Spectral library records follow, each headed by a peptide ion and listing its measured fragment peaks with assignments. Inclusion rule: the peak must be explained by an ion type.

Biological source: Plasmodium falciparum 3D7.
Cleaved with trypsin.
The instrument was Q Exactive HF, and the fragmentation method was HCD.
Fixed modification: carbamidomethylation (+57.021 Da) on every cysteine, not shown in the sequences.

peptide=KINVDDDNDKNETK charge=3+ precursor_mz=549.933
129.102 999 y1-H2O
130.087 192 y1-NH3
147.113 183 y1
214.191 42 a2
224.176 31 b2-H2O
230.149 56 y2-H2O
248.160 222 y2
339.203 60 b3-NH3
427.300 49 a4
455.295 42 b4
482.216 45 y8++
491.246 129 y4
570.329 44 b5
619.336 101 y5
646.779 33 y11++
734.368 62 y6
848.421 48 y7
963.434 66 y8
1078.459 45 y9
1176.480 44 y10-NH3
1193.489 120 y10
P(correct): 0.99

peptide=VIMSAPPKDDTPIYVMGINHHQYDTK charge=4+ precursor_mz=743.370
211.144 171 internal PI
213.160 999 b2
226.155 120 internal PK
230.148 161 y2-H2O
248.160 937 y2
256.129 244 internal SAP
272.106 318 internal MSA-H2O
290.117 117 internal MSA
323.207 254 internal PPK
363.190 155 y3
374.208 147 internal PIY
438.233 111 internal PPKD
526.253 223 y4
606.792 175 y10++
636.298 200 y5-H2O
637.290 122 y5-NH3
654.310 643 y5
672.315 301 y11++
721.846 196 y12++
791.369 467 y6
803.379 327 y13++
823.735 453 y21+++
908.444 178 b17++
928.419 185 y7
1042.467 342 y8
1155.567 246 b11
1186.584 170 y20++
1195.539 216 y10-NH3
1212.576 446 y10
1235.082 117 y21++
1343.624 402 y11
1442.686 198 y12
P(correct): 0.99